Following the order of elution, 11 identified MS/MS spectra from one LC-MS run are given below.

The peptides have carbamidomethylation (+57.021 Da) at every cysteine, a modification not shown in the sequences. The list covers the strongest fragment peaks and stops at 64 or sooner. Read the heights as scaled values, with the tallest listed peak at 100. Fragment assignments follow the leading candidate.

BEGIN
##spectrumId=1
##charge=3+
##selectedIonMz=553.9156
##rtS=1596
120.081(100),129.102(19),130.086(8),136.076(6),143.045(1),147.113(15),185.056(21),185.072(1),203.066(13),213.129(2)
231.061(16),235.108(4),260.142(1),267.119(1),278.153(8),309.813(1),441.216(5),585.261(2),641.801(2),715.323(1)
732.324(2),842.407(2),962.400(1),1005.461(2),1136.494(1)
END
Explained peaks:
ion	m/z
y1 +K	147.113
y2 +M	278.153
y3 +Y	441.216
y10(2+)	641.801
b2 +DD	231.061
b6	732.324
y1-H2O	129.102
y1-NH3	130.086
y2-H2O	260.142
a2	203.066
internal PTRDD	585.261
imm F	120.081
imm Y	136.076
Suggested sequence: DDFPTRDDEKYMK
Conf.: secure, 99%

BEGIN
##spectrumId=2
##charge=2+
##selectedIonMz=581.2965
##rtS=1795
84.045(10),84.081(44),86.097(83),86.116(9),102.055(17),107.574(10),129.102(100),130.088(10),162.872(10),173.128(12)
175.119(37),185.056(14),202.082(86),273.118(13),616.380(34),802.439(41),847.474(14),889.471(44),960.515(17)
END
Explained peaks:
ion	m/z
y1 +R	175.119
y6	616.380
y8 +GE	802.439
y9 +S	889.471
y10 +A	960.515
b2 +SN	202.082
b3 +A	273.118
b2-NH3	185.056
imm E-H2O	84.045
imm L/I	86.097
imm E	102.055
Suggested sequence: SNASGEGLASLR
Conf.: probable, 90%

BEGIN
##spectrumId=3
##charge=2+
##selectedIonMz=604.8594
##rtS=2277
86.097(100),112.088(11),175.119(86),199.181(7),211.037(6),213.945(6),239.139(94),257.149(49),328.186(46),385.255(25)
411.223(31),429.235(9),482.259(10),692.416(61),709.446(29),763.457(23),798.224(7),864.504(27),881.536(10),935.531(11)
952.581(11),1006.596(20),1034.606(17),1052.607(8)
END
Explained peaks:
ion	m/z
y1 +R	175.119
y3 +PL	385.255
y6 +PAR	709.446
y8 +TA	881.536
y9 +A	952.581
b2 +(ac)-TL	257.149
b3 +A	328.186
b4 +T	429.235
b10	1034.606
y6-NH3	692.416
y7-NH3	763.457
y8-NH3	864.504
y9-NH3	935.531
b2-H2O	239.139
b4-H2O	411.223
b5-H2O	482.259
imm L/I	86.097
imm R-NH3	112.088
Suggested sequence: (ac)-TLATAPARPLR
Conf.: secure, 99%

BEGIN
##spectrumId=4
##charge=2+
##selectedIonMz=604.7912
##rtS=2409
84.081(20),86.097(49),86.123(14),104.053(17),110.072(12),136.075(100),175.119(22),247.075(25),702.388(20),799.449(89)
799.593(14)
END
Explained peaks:
ion	m/z
y1 +R	175.119
y7	702.388
y8 +P	799.449
b2 +MD	247.075
imm L/I	86.097
imm M	104.053
imm Y	136.075
Suggested sequence: MDYPSNLAAAR
Conf.: probable, 90%
From protein: Heat-inducible transcription repressor HrcA (hrcA, A0AAJ5VDX5)

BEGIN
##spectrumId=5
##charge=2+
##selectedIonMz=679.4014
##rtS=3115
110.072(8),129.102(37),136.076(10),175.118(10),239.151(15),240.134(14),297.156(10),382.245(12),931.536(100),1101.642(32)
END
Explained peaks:
ion	m/z
y1 +R	175.118
y8	931.536
y10 +GL	1101.642
b2-H2O	239.151
b2-NH3	240.134
b3-NH3	297.156
imm Y	136.076
Suggested sequence: QKGLPYLLQAAR
Conf.: probable, 90%

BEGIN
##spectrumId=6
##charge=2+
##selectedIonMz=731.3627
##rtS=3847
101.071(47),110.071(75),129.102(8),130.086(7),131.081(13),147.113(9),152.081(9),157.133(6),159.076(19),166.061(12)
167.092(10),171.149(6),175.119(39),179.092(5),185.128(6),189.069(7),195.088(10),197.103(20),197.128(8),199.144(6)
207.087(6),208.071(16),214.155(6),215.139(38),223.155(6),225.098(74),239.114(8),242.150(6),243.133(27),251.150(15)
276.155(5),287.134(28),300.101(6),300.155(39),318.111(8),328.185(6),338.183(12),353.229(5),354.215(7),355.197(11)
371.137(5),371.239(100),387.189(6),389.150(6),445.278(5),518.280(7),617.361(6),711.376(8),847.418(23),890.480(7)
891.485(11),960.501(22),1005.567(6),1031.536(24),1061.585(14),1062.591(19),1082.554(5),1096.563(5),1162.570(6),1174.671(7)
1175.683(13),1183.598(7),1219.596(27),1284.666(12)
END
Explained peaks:
ion	m/z
y1 +K	147.113
y4 +NAL	445.278
y6 +AT	617.361
y8 +DD	847.418
y9 +L	960.501
y10 +A	1031.536
y11 +M	1162.570
y12 +G	1219.596
b2 +IE	243.133
b3 +G	300.155
y1-H2O	129.102
y1-NH3	130.086
a2	215.139
internal ATN	287.134
internal EGM-H2O	300.101
internal EGM	318.111
internal EGMA	389.150
Suggested sequence: IEGMALDDATNALK
Conf.: probable, 90%

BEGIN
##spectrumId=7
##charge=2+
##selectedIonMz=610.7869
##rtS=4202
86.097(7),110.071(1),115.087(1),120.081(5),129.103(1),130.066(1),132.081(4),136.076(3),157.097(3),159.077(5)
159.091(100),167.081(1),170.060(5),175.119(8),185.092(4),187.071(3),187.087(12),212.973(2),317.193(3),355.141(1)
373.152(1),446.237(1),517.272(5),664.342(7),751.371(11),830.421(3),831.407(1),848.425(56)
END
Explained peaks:
ion	m/z
y1 +R	175.119
y3 +AA	317.193
y4 +E	446.237
y5 +A	517.272
y6 +F	664.342
y7 +S	751.371
y8 +P	848.425
b2 +DA	187.071
b3 +W	373.152
y8-H2O	830.421
y8-NH3	831.407
b3-H2O	355.141
a2	159.077
internal PS-CO	157.097
internal PS-H2O	167.081
internal PS	185.092
imm F	120.081
imm W	159.091
Suggested sequence: DAWPSFAEAAR
Conf.: secure, 99%
From protein: Glutamyl-tRNA(Gln) amidotransferase subunit A (gatA, A0AAJ5VE89)

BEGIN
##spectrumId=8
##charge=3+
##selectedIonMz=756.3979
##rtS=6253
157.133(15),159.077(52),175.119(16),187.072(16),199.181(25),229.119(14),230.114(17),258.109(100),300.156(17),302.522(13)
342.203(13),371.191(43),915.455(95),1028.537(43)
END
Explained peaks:
ion	m/z
y1 +R	175.119
y8	915.455
y9 +L	1028.537
b2 +AD	187.072
b3 +A	258.109
b4 +I	371.191
a2	159.077
a3	230.114
internal LD	229.119
internal DAI	300.156
internal ILD	342.203
Suggested sequence: ADAIILDLEDAVLPEAKDEAR
Conf.: probable, 90%

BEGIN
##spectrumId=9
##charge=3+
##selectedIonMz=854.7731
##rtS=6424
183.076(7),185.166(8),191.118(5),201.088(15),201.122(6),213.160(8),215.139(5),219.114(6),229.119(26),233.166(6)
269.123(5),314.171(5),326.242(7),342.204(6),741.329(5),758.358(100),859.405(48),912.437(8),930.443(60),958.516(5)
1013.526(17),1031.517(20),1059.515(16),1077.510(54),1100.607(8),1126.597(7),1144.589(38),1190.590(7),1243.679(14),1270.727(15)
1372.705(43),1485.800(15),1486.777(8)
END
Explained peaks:
ion	m/z
y6	758.358
y7 +T	859.405
y8 +A	930.443
y9 +F	1077.510
y10 +L	1190.590
b2 +EA	201.088
b3 +L	314.171
b9	1031.517
b10 +I	1144.589
b11 +V	1243.679
b12 +E	1372.705
b13 +L	1485.800
y6-NH3	741.329
y8-H2O	912.437
y9-H2O	1059.515
b2-H2O	183.076
b10-H2O	1126.597
internal IV-CO	185.166
internal FA-CO	191.118
internal VE-CO	201.122
internal IV	213.160
internal LT	215.139
internal FA	219.114
internal VE	229.119
internal PNG	269.123
internal IVE	342.204
Suggested sequence: EALTYRPEAIVELFATPNGWER
Conf.: probable, 90%

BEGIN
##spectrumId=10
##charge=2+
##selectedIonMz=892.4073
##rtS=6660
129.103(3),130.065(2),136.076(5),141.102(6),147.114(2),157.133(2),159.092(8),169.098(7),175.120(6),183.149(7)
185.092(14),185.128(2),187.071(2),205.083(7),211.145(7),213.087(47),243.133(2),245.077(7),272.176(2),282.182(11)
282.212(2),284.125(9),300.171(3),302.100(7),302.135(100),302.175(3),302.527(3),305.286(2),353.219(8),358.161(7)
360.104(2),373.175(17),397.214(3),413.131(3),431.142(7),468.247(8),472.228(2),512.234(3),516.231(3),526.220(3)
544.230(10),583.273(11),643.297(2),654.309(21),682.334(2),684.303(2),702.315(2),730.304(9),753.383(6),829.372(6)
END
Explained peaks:
ion	m/z
y2 +DA	205.083
y3 +P	302.135
y4 +A	373.175
b2 +AD	187.071
b3 +D	302.100
b4 +E	431.142
b5 +L	544.230
b6 +W	730.304
b7 +V	829.372
y3-H2O	284.125
b4-H2O	413.131
b5-H2O	526.220
a5	516.231
a6	702.315
internal AP-CO	141.102
internal LA-CO	157.133
internal AP	169.098
internal PL-CO	183.149
internal DP-CO	185.092
internal LA	185.128
internal PL	211.145
internal DP	213.087
internal EL	243.133
internal DE	245.077
internal LW-CO	272.176
internal PLA	282.182
internal LW	300.171
internal PLAA	353.219
internal DEL	358.161
internal DDE	360.104
imm W	159.092
Suggested sequence: ADDELWVADDPLAAPDA
Conf.: secure, 99%

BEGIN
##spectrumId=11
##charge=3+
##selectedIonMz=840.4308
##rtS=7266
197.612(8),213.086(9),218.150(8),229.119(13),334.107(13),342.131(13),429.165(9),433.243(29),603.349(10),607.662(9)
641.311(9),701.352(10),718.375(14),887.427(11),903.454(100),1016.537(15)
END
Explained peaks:
ion	m/z
y2 +AK	218.150
y4 +NT	433.243
y6 +AV	603.349
y7 +D	718.375
y9 +GQ	903.454
y10 +I	1016.537
y7-NH3	701.352
internal PD	213.086
internal EV	229.119
internal DAM(ox)	334.107
internal PDE	342.131
internal SPDE	429.165
Suggested sequence: AVSPDEVLFVIDAM(ox)IGQDAVNTAK
Conf.: probable, 90%

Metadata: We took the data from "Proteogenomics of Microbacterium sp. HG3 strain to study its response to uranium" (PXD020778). Species of origin: Microbacterium sp. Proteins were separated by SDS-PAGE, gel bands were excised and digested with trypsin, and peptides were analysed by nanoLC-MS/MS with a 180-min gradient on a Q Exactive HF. The sample: strain: HG3. Protease for the digest: trypsin. Data were collected on Q Exactive HF.